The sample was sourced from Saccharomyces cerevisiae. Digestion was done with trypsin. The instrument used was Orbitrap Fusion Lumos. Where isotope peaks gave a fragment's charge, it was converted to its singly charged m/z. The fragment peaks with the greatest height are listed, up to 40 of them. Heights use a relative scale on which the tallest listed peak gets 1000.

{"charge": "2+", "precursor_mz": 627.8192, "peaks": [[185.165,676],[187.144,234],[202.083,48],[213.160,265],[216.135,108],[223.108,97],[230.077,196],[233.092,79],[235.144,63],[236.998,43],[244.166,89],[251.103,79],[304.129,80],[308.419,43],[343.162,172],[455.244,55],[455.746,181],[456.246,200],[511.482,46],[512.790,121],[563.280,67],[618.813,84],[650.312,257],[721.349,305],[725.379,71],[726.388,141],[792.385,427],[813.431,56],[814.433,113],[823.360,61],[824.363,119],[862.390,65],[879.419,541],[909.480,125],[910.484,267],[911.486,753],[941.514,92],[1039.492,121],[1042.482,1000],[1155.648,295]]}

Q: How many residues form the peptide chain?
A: The peptide is 12 residues long.

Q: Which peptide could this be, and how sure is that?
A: LVYSAASNNTSK
Assignment confidence: firm

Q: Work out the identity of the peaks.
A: 185.17 a2; 202.08 internal-SN; 213.16 b2; 216.14 y2-H2O; 223.11 internal-YS-CO; 233.09 internal-YS-H2O; 251.10 internal-YS; 563.28 y5; 618.81 precursor-H2O^2; 650.31 y6; 721.35 y7; 792.39 y8; 862.39 y9-NH3; 879.42 y9; 1042.48 y10

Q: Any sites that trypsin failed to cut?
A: No missed cleavages.